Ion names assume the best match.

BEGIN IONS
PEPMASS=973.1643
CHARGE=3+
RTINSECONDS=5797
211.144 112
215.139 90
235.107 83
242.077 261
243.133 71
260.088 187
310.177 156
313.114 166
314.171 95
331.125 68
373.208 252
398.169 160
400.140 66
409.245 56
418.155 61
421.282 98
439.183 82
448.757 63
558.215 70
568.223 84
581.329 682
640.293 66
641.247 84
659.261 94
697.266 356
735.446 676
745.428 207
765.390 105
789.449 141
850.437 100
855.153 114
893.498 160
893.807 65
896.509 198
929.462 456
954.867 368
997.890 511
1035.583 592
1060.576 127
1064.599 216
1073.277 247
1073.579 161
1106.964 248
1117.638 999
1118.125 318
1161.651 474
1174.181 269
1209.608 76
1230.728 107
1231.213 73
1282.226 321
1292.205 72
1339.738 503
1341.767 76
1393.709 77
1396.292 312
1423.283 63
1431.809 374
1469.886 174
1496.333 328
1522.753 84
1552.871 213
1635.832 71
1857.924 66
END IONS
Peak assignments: 373.21 is y3, 896.51 is y8, 448.76 is y8²⁺, 1064.60 is y10, 1161.65 is y11, 581.33 is y11²⁺, 1857.92 is y17, 929.46 is y17²⁺, 235.11 is b2, 398.17 is b3, 640.29 is b5, 850.44 is b7, 1060.58 is b9, 421.28 is internal PLPL, 439.18 is internal PPED, 568.22 is internal PPEDE, 697.27 is internal PPEDEE
First choice: AYYLEPLPLPPEDEEPPAPALLEPEK - 0.90
Elemental formula: C137H205N27O43 | Monoisotopic mass: 2916.4685 Da | Error: +0.9 ppm | Share of listed intensity explained: 27% | Bonds covered: 9 of 25

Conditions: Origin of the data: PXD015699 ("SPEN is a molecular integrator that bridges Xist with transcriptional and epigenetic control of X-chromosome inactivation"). The analysed material came from Mus musculus. Sample details: material: nuclear extract; extract: GFP-trap immunoprecipitate. The digest was prepared with trypsin. Measured on Q Exactive HF-X (HCD).